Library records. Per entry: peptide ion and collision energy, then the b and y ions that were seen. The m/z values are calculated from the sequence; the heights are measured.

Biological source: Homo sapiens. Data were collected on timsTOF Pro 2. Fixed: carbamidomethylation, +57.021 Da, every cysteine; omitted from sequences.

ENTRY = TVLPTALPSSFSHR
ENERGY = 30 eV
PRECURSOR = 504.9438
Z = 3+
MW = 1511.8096
1102.564: 15 "y10" | 1001.516: 20 "y9" | 930.479: 35 "y8" | 817.395: 100 "y7" |
720.342: 22 "y6" | 656.854: 45 "y12++" | 633.310: 35 "y5" | 600.312: 49 "y11++" |
583.345: 7 "b6" | 551.786: 38 "y10++" | 546.278: 33 "y4" | 465.743: 45 "y8++" |
409.201: 52 "y7++" | 399.210: 45 "y3" | 314.207: 13 "b3" | 312.178: 16 "y2" |
201.123: 65 "b2"
$$$$

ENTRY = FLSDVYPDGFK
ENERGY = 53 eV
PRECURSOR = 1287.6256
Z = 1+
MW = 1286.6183
1141.520: 71 "b10" | 1027.473: 40 "y9" | 937.430: 100 "b8" | 825.414: 82 "y7" |
822.403: 40 "b7" | 726.346: 57 "y6" | 725.350: 96 "b6" | 563.282: 85 "y5" |
562.287: 79 "b5" | 463.219: 77 "b4"
$$$$

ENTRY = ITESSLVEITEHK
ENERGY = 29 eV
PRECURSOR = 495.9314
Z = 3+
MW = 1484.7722
1271.648: 15 "y11" | 1142.605: 23 "y10" | 1055.573: 9 "y9" | 968.541: 12 "y8" |
859.441: 22 "b8" | 855.457: 81 "y7" | 756.389: 100 "y6" | 730.398: 15 "b7" |
686.851: 18 "y12++" | 636.328: 21 "y11++" | 631.330: 19 "b6" | 627.346: 60 "y5" |
571.806: 31 "y10++" | 528.290: 2 "y9++" | 518.246: 13 "b5" | 514.262: 75 "y4" |
431.214: 19 "b4" | 413.214: 17 "y3" | 378.698: 19 "y6++" | 284.172: 9 "y2"
$$$$

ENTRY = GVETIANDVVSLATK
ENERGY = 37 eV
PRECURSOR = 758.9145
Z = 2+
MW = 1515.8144
1017.557: 37 "y10" | 946.520: 42 "y9" | 832.477: 26 "y8" | 800.378: 58 "b8" |
618.382: 77 "y6" | 519.314: 81 "y5" | 500.271: 100 "b5" | 387.187: 29 "b4"
$$$$